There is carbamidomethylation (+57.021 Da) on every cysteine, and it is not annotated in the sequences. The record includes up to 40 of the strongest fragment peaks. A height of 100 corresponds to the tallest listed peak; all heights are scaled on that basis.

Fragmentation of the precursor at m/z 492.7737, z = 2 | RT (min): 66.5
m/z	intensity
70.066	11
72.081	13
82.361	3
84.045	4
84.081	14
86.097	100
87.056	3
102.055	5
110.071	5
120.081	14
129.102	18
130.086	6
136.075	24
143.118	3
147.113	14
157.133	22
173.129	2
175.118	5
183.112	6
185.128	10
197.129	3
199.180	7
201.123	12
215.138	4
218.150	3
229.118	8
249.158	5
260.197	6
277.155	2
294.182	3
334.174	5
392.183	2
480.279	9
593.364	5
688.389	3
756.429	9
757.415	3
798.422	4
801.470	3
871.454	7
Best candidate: IDYLGYIK
Match confidence: 50%
Other possibilities: LDYLGYIK (50%)
These differ only by I and L, which have the same mass.
Marked peaks for the first candidate: {"y1": 147.113, "y2": 260.197, "y4": 480.279, "y5": 593.364, "y6": 756.429, "y7": 871.454, "b2": 229.118, "b3": 392.183, "y1-H2O": 129.102, "y1-NH3": 130.086, "a2": 201.123, "internal YL-CO": 249.158, "internal YL": 277.155, "internal YLG": 334.174, "K-NH3 immonium": 84.081, "L/I immonium": 86.097, "Y immonium": 136.075}

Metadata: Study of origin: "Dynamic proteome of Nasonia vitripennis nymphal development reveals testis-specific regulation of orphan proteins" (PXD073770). Taxonomy: Nasonia vitripennis. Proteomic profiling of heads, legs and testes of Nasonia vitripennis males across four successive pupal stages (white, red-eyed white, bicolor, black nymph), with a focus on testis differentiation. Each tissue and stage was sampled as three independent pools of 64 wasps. The proteins had been digested by trypsin. The spectra were recorded on Q Exactive HF.